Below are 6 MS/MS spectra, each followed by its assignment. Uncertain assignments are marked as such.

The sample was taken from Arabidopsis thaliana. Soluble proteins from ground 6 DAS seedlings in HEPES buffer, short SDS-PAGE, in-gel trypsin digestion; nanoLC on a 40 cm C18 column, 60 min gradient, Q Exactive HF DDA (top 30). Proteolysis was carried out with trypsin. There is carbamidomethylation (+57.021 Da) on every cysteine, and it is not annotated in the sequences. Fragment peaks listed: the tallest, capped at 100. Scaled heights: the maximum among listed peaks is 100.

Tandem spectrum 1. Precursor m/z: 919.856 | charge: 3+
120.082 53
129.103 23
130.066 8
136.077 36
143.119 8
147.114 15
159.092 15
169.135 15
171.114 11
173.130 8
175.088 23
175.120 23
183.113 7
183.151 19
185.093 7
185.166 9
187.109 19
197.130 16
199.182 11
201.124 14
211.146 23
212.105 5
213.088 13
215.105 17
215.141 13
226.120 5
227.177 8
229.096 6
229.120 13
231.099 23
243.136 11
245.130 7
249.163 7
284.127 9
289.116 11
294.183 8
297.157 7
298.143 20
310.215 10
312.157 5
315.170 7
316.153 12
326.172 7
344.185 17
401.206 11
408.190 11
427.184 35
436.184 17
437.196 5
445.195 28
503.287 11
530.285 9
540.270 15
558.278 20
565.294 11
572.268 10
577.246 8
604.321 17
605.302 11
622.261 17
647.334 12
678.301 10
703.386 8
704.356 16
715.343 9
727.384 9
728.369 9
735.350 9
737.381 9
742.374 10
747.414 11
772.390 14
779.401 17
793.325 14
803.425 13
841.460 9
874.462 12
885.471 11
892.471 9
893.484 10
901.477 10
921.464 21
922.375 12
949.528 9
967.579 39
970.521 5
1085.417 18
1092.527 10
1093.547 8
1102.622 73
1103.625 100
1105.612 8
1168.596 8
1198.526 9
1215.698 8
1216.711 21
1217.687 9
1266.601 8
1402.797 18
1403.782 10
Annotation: -
Peptide: unassigned

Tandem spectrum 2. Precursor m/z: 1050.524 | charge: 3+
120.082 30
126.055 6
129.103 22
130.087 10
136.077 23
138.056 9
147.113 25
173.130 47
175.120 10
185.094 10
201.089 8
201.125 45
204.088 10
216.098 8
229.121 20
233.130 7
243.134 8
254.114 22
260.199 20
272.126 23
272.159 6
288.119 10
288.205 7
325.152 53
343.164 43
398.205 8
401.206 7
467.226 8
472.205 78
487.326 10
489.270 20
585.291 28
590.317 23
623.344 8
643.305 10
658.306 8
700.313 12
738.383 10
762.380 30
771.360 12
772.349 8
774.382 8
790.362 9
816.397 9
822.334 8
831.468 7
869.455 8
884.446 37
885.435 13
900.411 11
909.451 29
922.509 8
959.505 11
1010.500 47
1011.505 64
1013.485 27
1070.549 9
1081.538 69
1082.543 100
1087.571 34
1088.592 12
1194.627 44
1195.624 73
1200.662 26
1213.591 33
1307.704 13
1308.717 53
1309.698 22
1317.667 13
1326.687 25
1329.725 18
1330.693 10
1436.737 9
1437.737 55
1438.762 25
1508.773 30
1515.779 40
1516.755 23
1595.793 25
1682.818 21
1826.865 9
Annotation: -
Peptide: none found

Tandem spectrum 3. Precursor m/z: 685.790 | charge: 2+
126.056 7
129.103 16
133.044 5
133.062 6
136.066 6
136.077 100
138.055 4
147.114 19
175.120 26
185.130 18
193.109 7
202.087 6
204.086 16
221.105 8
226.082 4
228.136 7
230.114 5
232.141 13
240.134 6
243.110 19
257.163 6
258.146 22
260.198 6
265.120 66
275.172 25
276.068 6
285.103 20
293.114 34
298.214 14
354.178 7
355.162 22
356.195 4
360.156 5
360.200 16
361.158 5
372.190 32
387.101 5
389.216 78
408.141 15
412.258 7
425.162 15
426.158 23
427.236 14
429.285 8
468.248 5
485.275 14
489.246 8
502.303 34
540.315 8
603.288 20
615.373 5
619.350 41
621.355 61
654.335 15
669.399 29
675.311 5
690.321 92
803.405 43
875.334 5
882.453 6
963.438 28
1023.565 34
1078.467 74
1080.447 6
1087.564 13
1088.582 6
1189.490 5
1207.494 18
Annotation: -
Peptide: not identified

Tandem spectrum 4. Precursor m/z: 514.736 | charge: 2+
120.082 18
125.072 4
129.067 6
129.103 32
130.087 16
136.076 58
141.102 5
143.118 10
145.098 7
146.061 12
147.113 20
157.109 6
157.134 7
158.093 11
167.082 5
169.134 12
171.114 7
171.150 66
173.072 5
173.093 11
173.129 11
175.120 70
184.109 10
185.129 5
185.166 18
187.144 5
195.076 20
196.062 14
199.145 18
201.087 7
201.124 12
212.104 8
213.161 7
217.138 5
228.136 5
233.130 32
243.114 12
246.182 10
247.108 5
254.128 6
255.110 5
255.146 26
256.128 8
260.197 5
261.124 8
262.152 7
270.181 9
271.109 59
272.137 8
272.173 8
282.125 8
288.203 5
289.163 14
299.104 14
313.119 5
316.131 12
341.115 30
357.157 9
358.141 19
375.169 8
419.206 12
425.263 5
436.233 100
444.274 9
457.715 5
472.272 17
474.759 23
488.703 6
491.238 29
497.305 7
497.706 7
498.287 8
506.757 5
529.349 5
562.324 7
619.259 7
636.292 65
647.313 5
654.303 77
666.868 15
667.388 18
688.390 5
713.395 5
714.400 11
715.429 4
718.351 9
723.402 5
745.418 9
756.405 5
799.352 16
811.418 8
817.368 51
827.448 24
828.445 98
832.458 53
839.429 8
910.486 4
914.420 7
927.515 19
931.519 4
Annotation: -
Peptide: unidentified

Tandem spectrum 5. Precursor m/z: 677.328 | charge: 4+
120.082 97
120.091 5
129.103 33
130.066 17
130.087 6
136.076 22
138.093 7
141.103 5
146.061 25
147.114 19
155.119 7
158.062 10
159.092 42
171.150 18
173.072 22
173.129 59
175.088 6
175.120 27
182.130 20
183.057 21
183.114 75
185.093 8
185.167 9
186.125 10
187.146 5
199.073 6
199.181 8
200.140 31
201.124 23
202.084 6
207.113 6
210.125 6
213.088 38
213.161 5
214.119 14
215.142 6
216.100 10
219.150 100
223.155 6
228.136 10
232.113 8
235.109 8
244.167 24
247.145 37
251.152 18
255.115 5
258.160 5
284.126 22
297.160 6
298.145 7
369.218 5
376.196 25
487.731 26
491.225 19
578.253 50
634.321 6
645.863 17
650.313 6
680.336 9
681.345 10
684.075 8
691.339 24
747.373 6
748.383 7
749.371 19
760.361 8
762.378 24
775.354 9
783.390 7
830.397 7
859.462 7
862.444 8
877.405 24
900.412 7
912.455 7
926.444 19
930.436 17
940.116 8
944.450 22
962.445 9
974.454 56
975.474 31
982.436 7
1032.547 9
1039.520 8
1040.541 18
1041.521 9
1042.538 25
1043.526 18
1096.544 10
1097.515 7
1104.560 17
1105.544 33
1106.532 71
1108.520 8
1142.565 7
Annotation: -
Peptide: none found

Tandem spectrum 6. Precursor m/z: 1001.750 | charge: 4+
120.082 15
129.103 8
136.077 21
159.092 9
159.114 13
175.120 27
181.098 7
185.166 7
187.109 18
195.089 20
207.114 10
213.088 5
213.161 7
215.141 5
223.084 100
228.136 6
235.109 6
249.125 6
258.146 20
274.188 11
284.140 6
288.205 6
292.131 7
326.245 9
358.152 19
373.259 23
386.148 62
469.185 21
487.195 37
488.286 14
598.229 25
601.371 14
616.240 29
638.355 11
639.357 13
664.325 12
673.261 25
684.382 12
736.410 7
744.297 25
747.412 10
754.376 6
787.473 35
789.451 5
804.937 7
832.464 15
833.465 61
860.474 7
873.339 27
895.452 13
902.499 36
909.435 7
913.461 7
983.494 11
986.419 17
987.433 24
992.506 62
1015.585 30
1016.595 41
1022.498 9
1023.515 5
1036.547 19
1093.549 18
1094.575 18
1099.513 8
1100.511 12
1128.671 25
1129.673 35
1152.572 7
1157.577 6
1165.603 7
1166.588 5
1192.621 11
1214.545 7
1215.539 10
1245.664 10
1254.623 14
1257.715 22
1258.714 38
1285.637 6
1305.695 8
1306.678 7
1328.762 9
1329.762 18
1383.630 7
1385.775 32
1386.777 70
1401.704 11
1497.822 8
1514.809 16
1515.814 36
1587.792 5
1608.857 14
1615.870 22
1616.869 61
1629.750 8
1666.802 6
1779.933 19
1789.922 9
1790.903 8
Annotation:
y1+ 175.120
y4++ 284.140
y5+ 664.325
y8+ 1036.547
y15+ 1789.922
y15++ 895.452
y29+++ 1152.572
b2+ 187.109
b3+ 258.146
b11-H2O+ 1285.637
a2+ 159.114
immonium F 120.082
immonium Y 136.077
immonium W 159.092
Peptide: SVAYQPWIWTAGNHEIDFVPDIGEIEPFKPFMNR 75%; else other 25%